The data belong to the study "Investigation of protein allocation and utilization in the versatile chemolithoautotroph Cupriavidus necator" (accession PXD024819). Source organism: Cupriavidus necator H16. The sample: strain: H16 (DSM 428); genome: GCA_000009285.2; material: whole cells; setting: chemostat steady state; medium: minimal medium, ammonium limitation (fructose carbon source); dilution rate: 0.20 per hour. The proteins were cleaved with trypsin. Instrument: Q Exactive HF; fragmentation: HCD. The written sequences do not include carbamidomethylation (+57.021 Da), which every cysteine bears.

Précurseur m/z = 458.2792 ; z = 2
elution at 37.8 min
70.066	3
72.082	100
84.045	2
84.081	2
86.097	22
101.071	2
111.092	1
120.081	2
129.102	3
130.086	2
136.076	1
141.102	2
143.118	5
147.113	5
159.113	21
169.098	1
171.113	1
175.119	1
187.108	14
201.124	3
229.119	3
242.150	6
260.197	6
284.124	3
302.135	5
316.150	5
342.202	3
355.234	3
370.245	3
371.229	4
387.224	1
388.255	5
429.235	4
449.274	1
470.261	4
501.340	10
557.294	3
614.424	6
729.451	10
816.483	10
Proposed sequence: VSDILQIK [99%]
Chemical formula: C41H74N10O13
Source protein: CBS domain-containing protein (H16_A1314, Q0KC17)
Location: 3-10
Neutral mass: 914.544 Da
Order taken from the database: none
Peak annotations:
imm V: 72.08
imm Q-17: 84.05
imm K-17: 84.08
imm L/I: 86.10
imm Q: 101.07
y1-18: 129.10
y1-17: 130.09
y1: 147.11
a2: 159.11
b2-18: 169.10
b2: 187.11
int(DI-28): 201.12
int(DI): 229.12
int(LQ): 242.15
y2: 260.20
b3-18: 284.12
b3: 302.14
int(SDI): 316.15
int(DIL): 342.20
int(ILQ): 355.23
y3-18: 370.25
y3-17: 371.23
y3: 388.26
int(SDIL): 429.24
parent-18(2+): 449.27
int(DILQ): 470.26
y4: 501.34
y5: 614.42
y6: 729.45
y7: 816.48